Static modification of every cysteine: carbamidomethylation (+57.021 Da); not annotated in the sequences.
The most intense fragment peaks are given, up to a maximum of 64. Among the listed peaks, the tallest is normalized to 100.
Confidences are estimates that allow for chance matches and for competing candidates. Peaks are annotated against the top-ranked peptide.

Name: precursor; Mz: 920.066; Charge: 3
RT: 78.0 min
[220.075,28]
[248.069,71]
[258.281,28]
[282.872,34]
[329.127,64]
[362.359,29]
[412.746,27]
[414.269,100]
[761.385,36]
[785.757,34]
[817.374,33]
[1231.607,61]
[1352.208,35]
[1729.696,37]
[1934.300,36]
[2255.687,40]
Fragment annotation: {"y4": 414.27, "y7 +TMD": 761.39, "y11": 1231.61, "b2 +CS": 248.07, "b3-H2O": 329.13, "a2": 220.08}
Shortlist:
- CSVSCDNSCLDTKPEMITMDPAVK - tentative

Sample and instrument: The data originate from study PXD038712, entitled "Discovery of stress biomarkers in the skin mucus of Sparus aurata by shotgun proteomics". Species sampled: Sparus aurata. The digest was prepared with trypsin. Mass spectrometer used: Q Exactive.